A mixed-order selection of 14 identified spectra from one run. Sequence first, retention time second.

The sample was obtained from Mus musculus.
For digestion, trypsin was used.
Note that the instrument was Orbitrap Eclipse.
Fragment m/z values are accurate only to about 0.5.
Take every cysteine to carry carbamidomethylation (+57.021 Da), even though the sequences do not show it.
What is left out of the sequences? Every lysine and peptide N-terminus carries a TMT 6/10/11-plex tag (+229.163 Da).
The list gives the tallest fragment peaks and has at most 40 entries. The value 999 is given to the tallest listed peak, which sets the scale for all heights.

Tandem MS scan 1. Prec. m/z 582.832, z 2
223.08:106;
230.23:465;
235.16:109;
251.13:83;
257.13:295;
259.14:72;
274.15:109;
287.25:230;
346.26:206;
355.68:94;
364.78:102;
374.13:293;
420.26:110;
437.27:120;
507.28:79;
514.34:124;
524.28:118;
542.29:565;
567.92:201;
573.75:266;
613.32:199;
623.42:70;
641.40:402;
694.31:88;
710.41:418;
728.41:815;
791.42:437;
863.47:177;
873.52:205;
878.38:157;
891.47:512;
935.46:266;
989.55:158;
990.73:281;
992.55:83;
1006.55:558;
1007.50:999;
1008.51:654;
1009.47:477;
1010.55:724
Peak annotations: 257.13 = y2-NH3, 259.14 = a1, 274.15 = y2, 287.25 = b1, 346.26 = a2, 374.13 = b2, 420.26 = y3-NH3, 437.27 = y3, 507.28 = y4-NH3, 514.34 = a4, 524.28 = y4, 542.29 = b4, 573.75 = precursor-H2O^2, 641.40 = b5, 694.31 = y6, 710.41 = b6-H2O, 728.41 = b6, 791.42 = y7, 863.47 = a7, 873.52 = b7-H2O, 878.38 = y8, 891.47 = b7
Suggested sequence: GSPAVSYVR, probability 0.99
RT (min): 18.9

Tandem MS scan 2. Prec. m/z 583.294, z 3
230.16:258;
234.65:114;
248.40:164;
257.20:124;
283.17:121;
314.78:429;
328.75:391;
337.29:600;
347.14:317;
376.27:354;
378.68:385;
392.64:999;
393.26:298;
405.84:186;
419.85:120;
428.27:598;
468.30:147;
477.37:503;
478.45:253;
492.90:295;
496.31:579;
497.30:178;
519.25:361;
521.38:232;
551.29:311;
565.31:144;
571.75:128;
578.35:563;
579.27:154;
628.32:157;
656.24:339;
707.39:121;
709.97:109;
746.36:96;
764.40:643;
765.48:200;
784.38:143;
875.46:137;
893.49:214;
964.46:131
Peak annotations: 328.75 = b3^2, 376.27 = y1, 392.64 = b4^2, 428.27 = b5^2, 468.30 = a2, 477.37 = y2, 492.90 = b6^2, 496.31 = b2, 497.30 = b2 iso1, 521.38 = b7^2, 578.35 = y3, 579.27 = y3 iso1, 628.32 = a3, 656.24 = b3, 707.39 = y4, 764.40 = y5, 765.48 = y5 iso1, 784.38 = b4, 875.46 = y6-H2O, 893.49 = y6, 964.46 = y7
Suggested sequence: EHCQAEGETTK, probability 0.99
RT (min): 9.9

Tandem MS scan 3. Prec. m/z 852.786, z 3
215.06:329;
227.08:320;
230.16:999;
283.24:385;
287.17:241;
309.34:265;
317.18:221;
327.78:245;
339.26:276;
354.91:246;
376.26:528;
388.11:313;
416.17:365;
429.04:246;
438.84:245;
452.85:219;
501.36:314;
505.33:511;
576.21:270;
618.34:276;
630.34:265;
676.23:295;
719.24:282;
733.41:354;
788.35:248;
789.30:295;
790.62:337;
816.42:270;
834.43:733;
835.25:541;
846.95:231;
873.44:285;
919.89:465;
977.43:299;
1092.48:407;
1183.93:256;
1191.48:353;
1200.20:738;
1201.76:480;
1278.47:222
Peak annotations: 287.17 = b1, 376.26 = y1, 388.11 = a2, 416.17 = b2, 501.36 = a3, 505.33 = y2, 618.34 = y3, 676.23 = b4, 733.41 = y9^2, 790.62 = y10^2, 816.42 = y5-H2O, 834.43 = y5, 846.95 = precursor-H2O^3, 919.89 = b12^2, 977.43 = b6, 1092.48 = b7, 1191.48 = y6, 1278.47 = b9
Suggested sequence: GELFWDDGESKDTIEK, probability 0.99
RT (min): 68.9

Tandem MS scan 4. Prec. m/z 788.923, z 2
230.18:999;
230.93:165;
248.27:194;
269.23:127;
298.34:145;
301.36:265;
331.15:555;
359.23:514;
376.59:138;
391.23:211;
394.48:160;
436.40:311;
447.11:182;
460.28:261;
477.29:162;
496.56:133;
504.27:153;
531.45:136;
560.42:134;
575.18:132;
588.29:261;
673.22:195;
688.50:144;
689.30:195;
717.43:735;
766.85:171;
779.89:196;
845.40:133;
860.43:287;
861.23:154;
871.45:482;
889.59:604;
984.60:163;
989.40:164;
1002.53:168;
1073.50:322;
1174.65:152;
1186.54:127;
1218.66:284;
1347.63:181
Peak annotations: 331.15 = a1, 359.23 = b1, 391.23 = y3, 460.28 = b2, 504.27 = y4, 560.42 = a3, 575.18 = y5, 588.29 = b3, 688.50 = y6, 689.30 = a4, 717.43 = b4, 779.89 = precursor-H2O^2, 860.43 = y8, 861.23 = y8 iso1, 871.45 = b6-H2O, 889.59 = b6, 984.60 = b7-H2O, 989.40 = y9, 1002.53 = b7, 1073.50 = b8, 1186.54 = b9, 1218.66 = y11
Suggested sequence: ETQEATIALSER, probability 0.99
RT (min): 26.4

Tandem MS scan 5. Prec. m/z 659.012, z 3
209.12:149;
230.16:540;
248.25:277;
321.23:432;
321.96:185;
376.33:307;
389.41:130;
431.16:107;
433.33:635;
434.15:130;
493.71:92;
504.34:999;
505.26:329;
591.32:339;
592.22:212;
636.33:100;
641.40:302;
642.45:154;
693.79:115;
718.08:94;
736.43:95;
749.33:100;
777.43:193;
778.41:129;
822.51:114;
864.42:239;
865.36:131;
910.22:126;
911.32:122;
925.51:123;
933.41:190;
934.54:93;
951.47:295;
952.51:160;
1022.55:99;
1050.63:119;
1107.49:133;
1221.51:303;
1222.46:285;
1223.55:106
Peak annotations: 321.23 = y4^2, 376.33 = y1, 389.41 = b5^2, 431.16 = b3, 433.33 = y2, 434.15 = y2 iso1, 504.34 = y3, 505.26 = y3 iso1, 591.32 = b4, 641.40 = y4, 642.45 = y4 iso1, 736.43 = b12^2 or y5-H2O, 777.43 = b5, 864.42 = b6, 865.36 = b6 iso1, 925.51 = y7, 933.41 = b7-H2O, 934.54 = b7-H2O iso1, 951.47 = b7, 952.51 = b7 iso1, 1050.63 = b8, 1107.49 = b9, 1221.51 = b10, 1222.46 = b10 iso1
Suggested sequence: GSGCWSSVGNIHAGK, probability 0.99
RT (min): 26.9

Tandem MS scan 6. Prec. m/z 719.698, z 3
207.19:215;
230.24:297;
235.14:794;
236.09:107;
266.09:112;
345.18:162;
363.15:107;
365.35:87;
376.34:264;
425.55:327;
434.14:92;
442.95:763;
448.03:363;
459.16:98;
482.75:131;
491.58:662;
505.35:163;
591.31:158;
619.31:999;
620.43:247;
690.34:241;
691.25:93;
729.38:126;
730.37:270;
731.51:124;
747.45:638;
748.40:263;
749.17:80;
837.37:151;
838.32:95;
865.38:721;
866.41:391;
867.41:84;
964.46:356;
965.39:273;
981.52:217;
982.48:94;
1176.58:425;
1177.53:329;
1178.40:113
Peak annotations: 230.24 = b2^2, 345.18 = b1, 376.34 = y1, 442.95 = y5^2, 459.16 = b2, 491.58 = y6^2, 505.35 = y2, 591.31 = a3, 619.31 = b3 or y3, 690.34 = a4, 729.38 = y4-H2O, 730.37 = y4-NH3, 731.51 = y4-NH3 iso1, 747.45 = y4, 748.40 = y4 iso1, 837.37 = a5, 865.38 = b5, 866.41 = b5 iso1, 964.46 = b6, 965.39 = b6 iso1, 981.52 = y6, 982.48 = y6 iso1, 1176.58 = b8, 1177.53 = b8 iso1
Suggested sequence: DNCVFVPDPHQNEK, probability 0.99
RT (min): 26.4

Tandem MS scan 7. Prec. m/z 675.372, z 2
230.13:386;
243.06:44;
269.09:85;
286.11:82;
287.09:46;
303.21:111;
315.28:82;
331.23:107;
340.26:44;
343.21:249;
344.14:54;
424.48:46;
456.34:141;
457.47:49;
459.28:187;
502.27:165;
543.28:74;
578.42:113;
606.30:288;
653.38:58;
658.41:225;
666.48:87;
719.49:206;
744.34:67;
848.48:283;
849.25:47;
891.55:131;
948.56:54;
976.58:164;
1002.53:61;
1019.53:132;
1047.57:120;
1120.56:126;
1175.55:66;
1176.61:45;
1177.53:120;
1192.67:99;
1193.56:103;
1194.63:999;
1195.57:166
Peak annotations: 286.11 = y2-NH3, 303.21 = y2 or a1, 331.23 = b1, 459.28 = b2, 502.27 = y4, 578.42 = a3, 606.30 = b3, 666.48 = precursor-H2O^2, 719.49 = b4, 744.34 = y6, 848.48 = b5, 891.55 = y7, 948.56 = a6, 976.58 = b6, 1002.53 = y8-NH3, 1019.53 = y8, 1047.57 = b7, 1175.55 = b8, 1176.61 = b8 iso1
Suggested sequence: TQFLEQAQR, probability 0.99
RT (min): 25.9

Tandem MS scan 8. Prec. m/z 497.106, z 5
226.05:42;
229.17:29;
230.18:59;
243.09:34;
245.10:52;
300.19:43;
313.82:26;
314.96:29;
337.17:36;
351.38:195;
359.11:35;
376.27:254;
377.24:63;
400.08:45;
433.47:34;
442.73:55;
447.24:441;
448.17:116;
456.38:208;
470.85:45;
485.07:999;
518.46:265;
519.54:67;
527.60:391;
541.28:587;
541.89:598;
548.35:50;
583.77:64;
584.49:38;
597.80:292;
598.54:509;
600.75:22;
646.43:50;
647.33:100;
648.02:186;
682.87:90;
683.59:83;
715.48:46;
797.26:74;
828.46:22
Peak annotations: 351.38 = b2^2, 376.27 = y1, 377.24 = y1 iso1, 447.24 = y2, 448.17 = y2 iso1, 456.38 = b4^2, 485.07 = b5^2, 518.46 = y3, 519.54 = y3 iso1, 541.28 = b6^2, 597.80 = b7^2, 646.43 = y4, 647.33 = b8^2, 682.87 = b9^2, 797.26 = b11^2
Suggested sequence: KNPLGLIVALDENQAAK, probability 0.99
RT (min): 53.9

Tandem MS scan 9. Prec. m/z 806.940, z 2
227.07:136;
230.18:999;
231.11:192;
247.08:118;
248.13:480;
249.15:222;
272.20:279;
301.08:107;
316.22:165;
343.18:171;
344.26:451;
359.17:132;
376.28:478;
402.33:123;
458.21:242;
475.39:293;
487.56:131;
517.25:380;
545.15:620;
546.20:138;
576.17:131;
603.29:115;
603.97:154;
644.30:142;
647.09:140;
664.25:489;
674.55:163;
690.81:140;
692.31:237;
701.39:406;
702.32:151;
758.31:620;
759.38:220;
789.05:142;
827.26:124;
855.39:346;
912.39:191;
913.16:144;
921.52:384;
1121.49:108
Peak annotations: 316.22 = a1, 344.26 = b1, 359.17 = y1-NH3, 376.28 = y1, 458.21 = b2, 475.39 = y2, 517.25 = a3, 545.15 = b3, 546.20 = b3 iso1, 692.31 = b4, 701.39 = y4, 702.32 = y4 iso1, 758.31 = y5, 759.38 = y5 iso1, 855.39 = b5, 912.39 = b6, 921.52 = y6, 1121.49 = b8-NH3
Suggested sequence: NNSFYGPEVK, probability 0.99
RT (min): 29.5

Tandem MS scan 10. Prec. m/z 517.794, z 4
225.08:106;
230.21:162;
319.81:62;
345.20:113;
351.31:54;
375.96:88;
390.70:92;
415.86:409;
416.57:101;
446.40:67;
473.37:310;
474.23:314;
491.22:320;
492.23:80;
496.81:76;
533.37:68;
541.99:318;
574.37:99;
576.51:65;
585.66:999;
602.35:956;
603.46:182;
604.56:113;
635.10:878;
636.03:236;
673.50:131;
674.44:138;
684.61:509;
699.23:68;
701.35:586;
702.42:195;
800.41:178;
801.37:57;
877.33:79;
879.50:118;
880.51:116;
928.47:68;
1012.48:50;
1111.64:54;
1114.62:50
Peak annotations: 345.20 = b1, 351.31 = b4^2, 390.70 = y8^3, 415.86 = y5^2, 473.37 = y6^2, 474.23 = b2, 541.99 = y7^2, 574.37 = a3, 576.51 = y8-H2O^2, 585.66 = y8^2, 602.35 = b3, 603.46 = b3 iso1, 635.10 = y9^2, 684.61 = y10^2, 701.35 = b4, 702.42 = b4 iso1, 800.41 = b5, 801.37 = b5 iso1, 928.47 = y6-NH3
Suggested sequence: DEQVVVSHDANLKR, probability 0.99
RT (min): 20.1

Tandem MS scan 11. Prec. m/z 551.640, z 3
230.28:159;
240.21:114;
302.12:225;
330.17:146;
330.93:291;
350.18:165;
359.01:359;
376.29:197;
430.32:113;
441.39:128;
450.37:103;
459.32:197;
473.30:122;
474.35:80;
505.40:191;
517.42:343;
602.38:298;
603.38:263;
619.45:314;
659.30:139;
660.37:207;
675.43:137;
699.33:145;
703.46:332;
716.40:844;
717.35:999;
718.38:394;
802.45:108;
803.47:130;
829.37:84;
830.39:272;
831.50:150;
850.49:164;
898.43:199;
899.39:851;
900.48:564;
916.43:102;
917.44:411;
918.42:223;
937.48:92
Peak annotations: 359.01 = y4^2, 376.29 = y1, 430.32 = b2, 505.40 = y2, 517.42 = b3, 602.38 = y3-NH3, 619.45 = y3, 675.43 = a4, 703.46 = b4, 716.40 = y4, 803.47 = y5, 850.49 = b5, 937.48 = b6
Suggested sequence: TVSWFSPNEK, probability 0.99
RT (min): 40.2

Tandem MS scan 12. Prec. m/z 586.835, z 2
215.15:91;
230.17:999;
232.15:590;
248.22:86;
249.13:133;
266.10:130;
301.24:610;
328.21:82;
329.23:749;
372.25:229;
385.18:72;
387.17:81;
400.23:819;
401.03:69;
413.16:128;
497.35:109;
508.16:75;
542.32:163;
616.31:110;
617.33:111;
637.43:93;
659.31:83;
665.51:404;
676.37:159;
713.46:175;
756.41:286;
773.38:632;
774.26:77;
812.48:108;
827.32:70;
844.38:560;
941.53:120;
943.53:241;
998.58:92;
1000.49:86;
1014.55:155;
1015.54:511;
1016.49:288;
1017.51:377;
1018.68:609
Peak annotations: 215.15 = y2-NH3, 232.15 = y2, 301.24 = a1, 329.23 = b1, 372.25 = a2, 387.17 = y7^2, 400.23 = b2, 497.35 = b3, 508.16 = y4, 637.43 = a5, 659.31 = y6-NH3, 665.51 = b5, 676.37 = y6, 756.41 = y7-NH3, 773.38 = y7, 774.26 = y7 iso1, 812.48 = b6, 827.32 = y8-NH3, 844.38 = y8, 941.53 = b7, 998.58 = b8
Suggested sequence: VAPPAFEGR, probability 0.99
RT (min): 26.1

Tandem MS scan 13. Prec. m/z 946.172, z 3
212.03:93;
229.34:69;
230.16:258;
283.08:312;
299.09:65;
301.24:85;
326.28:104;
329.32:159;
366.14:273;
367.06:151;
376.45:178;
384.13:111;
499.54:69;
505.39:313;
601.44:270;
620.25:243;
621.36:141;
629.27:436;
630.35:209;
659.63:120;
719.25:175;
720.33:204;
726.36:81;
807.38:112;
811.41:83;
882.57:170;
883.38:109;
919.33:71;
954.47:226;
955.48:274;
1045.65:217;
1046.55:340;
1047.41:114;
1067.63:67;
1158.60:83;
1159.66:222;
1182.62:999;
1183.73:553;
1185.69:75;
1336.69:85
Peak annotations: 301.24 = a1, 329.32 = b1, 376.45 = y1, 505.39 = y2, 601.44 = a4, 620.25 = y3, 629.27 = b4, 630.35 = b4 iso1, 719.25 = y4, 726.36 = b5, 882.57 = y5, 883.38 = y5 iso1, 954.47 = b7, 1045.65 = y6, 1067.63 = b8, 1158.60 = y7, 1182.62 = b9, 1183.73 = b9 iso1, 1336.69 = b11
Suggested sequence: VNGEPLDLDPGQTLIYYVDEK, probability 0.99
RT (min): 63.0

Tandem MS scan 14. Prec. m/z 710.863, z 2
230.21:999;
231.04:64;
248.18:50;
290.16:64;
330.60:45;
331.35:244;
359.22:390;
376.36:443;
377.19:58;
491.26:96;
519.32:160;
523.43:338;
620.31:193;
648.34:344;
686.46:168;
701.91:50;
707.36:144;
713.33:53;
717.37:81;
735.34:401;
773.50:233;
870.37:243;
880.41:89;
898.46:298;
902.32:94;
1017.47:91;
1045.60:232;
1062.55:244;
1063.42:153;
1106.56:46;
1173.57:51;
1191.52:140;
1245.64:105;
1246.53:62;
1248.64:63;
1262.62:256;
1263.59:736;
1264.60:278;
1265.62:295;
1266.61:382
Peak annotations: 331.35 = a1, 359.22 = b1, 376.36 = y1, 377.19 = y1 iso1, 491.26 = a2, 519.32 = b2, 523.43 = y2, 620.31 = a3, 648.34 = b3, 686.46 = y3, 701.91 = precursor-H2O^2, 707.36 = a4, 717.37 = b4-H2O, 735.34 = b4, 773.50 = y4, 880.41 = b5-H2O, 898.46 = b5, 1017.47 = a6, 1045.60 = b6, 1062.55 = y6, 1063.42 = y6 iso1
Suggested sequence: ECESYFK, probability 0.99
RT (min): 27.2